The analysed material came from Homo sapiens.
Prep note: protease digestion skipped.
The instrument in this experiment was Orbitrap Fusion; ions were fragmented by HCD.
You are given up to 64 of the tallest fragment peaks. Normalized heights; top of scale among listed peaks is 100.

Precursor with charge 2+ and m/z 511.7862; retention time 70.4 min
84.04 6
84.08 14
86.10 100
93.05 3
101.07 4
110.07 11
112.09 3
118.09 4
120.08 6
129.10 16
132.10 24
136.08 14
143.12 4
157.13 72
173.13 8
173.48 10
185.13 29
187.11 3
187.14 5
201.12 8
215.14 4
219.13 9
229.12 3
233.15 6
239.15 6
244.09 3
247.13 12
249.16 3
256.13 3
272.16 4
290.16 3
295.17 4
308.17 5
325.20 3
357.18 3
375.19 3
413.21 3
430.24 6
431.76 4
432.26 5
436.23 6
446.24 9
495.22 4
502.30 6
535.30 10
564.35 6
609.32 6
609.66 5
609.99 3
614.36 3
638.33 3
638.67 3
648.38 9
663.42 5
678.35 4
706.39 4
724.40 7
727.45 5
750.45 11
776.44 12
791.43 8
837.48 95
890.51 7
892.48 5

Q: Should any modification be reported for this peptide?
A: No.

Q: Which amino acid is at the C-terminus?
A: L/I (leucine or isoleucine).

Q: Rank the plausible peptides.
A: GLHQVLQDL
Certainty: high, 99%

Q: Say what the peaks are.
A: 84.04 -> imm. Q-NH3, 86.10 -> imm. L/I, 101.07 -> imm. Q, 110.07 -> imm. H, 132.10 -> y1, 143.12 -> a2, 229.12 -> y2-H2O, 247.13 -> y2, 290.16 -> b3-H2O, 308.17 -> b3, 357.18 -> y3-H2O, 375.19 -> y3, 436.23 -> b4, 446.24 -> b8++, 535.30 -> b5, 648.38 -> b6, 776.44 -> b7
Probably mixed in: AISSVRLYI (2+, m/z 511.31): 185.13 -> b2, 272.16 -> b3, 295.17 -> y2, 564.35 -> y4, 614.36 -> b6, 663.42 -> y5, 727.45 -> b7, 750.45 -> y6, 837.48 -> y7, 890.51 -> b8